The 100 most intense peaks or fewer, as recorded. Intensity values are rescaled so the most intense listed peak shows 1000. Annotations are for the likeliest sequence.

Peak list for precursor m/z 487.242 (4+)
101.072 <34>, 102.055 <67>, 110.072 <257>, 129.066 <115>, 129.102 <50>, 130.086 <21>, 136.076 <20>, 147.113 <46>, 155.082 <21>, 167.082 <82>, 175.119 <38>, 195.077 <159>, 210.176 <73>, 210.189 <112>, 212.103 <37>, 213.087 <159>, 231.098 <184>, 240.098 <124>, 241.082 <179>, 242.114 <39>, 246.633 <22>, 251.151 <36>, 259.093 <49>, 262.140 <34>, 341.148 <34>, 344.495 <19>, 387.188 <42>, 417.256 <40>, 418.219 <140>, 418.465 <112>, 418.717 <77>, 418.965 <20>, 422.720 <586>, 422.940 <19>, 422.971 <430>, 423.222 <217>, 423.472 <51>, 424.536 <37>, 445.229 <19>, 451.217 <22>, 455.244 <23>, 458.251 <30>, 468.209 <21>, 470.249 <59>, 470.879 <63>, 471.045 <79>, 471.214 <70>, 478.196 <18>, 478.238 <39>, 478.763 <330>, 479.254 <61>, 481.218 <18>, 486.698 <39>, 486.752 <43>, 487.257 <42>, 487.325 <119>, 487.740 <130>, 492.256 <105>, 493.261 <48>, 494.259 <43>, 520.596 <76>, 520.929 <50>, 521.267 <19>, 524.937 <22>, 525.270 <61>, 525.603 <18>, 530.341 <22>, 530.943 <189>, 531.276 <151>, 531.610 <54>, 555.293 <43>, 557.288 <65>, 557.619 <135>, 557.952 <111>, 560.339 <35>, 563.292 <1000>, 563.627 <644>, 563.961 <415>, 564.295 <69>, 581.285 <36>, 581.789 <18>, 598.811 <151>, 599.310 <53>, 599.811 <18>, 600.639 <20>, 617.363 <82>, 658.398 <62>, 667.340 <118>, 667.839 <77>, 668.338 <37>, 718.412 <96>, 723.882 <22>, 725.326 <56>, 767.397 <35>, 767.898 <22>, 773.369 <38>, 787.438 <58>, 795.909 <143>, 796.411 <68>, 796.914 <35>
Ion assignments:
y1	147.11
y3	417.26
y4	530.34
y5	658.40
y6	787.44
y7++	458.25
y9++	555.29
y10++	598.81
y11++	667.34
y11+++	445.23
y12++	723.88
y13++	767.40
y14++	795.91
y14+++	530.94
y15+++	563.29
y15++++	422.72
b2	259.09
y1-H2O	129.10
y1-NH3	130.09
b2-H2O	241.08
a1	102.06
a2	231.10
internal PGS	242.11
internal PGSLH	492.26
imm(Q)	101.07
imm(H)	110.07
y15++++ iso1	422.97
y15++++ iso2	423.22
y15++++ iso3	423.47
internal PGSLH iso1	493.26
y14+++ iso1	531.28
y14+++ iso2	531.61
y15+++ iso1	563.63
y15+++ iso2	563.96
y15+++ iso3	564.30
y10++ iso1	599.31
y10++ iso2	599.81
y11++ iso1	667.84
y11++ iso2	668.34
y13++ iso1	767.90
y14++ iso1	796.41
y14++ iso2	796.91
Peptide candidates:
1. EEPGSLHSGHQEQLNRK | 0.99
Mods: none
Calculated monoisotopic mass: 1944.9402 Da
Matched intensity: 62%
Bond coverage: 13 of 16
Species: Homo sapiens
Precursor neutral mass: 1944.939 Da

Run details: Taxon: Homo sapiens. Sample conditions: strain: U2OS; material: cells; method: Q Exactive HF; fraction: F1. Digestion was done with trypsin. Fragment ions were generated by HCD.